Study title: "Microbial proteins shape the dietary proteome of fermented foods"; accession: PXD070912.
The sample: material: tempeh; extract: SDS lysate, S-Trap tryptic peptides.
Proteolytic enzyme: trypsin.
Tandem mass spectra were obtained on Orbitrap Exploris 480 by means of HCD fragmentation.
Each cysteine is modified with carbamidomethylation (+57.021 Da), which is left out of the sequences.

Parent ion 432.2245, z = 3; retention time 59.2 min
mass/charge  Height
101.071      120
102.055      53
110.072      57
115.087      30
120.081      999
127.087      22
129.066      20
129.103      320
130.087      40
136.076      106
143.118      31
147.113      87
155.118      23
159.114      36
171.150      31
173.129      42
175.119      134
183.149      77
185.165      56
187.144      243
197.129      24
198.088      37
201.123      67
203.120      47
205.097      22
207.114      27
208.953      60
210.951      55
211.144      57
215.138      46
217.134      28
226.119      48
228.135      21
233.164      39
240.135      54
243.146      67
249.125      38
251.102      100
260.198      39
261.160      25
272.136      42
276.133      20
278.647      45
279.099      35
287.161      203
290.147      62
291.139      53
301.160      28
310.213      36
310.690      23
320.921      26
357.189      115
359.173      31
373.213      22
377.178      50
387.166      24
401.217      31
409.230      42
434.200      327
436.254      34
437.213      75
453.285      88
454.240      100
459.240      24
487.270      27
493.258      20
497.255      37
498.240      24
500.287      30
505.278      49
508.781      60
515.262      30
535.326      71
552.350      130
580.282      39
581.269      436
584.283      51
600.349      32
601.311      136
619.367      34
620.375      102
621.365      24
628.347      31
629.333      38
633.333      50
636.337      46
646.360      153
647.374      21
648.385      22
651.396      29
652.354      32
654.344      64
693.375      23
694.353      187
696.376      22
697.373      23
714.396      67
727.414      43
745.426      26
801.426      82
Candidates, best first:
* NKNPFLFGSN[Deamidated]R: 0.98
Modifications: deamidation on N10 | Formula: C58H87N17O17 | Calculated monoisotopic mass: 1293.6466 Da | Precursor mass error: +3.9 ppm | Explained intensity: 43% | Cleavages seen: 9 of 10 | Observed mass: 1293.652 Da | Residues the ladder does not order: N1-K2
Peak labels: 120.081 (immonium F), 175.119 (y1), 205.097 (int(FG)), 226.119 (b2-NH3), 233.164 (int(FL-CO)), 243.146 (b2), 261.160 (int(FL)), 272.136 (y2-H2O), 290.147 (y2), 291.139 (y5 2+), 301.160 (b5 2+), 357.189 (b3), 359.173 (int(NPF)), 377.178 (y3), 434.200 (y4), 437.213 (b4-NH3), 454.240 (b4), 487.270 (int(KNPF)), 581.269 (y5), 584.283 (b5-NH3), 601.311 (b5), 694.353 (y6), 697.373 (b6-NH3), 714.396 (b6)